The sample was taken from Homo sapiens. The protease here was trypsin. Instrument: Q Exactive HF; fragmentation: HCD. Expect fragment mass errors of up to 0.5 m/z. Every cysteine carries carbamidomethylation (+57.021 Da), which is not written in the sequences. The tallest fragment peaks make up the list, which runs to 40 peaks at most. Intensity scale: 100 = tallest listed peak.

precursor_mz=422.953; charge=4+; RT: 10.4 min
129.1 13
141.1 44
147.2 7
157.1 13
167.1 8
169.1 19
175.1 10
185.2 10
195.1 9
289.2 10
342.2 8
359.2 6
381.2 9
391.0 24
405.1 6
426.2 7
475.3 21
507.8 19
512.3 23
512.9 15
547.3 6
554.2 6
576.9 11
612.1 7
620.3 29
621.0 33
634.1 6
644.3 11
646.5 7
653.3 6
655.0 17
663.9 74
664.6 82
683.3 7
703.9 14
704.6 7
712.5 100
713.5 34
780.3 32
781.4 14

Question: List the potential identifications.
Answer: APPPSSESRPPCHGGR
Match confidence: 0.99

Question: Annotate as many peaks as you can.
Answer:
a2	141.1
y1-18	157.1
b2	169.1
y1	175.1
y3	289.2
y6^2 or y9^3	342.2
y4	426.2
y13^3	475.3
y14^3	507.8
y9^2	512.3
y10^2	576.9
y11^2	620.3
y12-18^2	655.0
y12^2	663.9
y6	683.3
y13^2	712.5
y7	780.3
y7 iso1	781.4

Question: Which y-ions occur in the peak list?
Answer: y1, y3, y4, y6, y7, y9, y10, y11, y12, y13 and y14.

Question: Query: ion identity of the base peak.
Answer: m/z 712.5: y13^2, the last 13 residues (PSSESRPPCHGGR), charge 2+.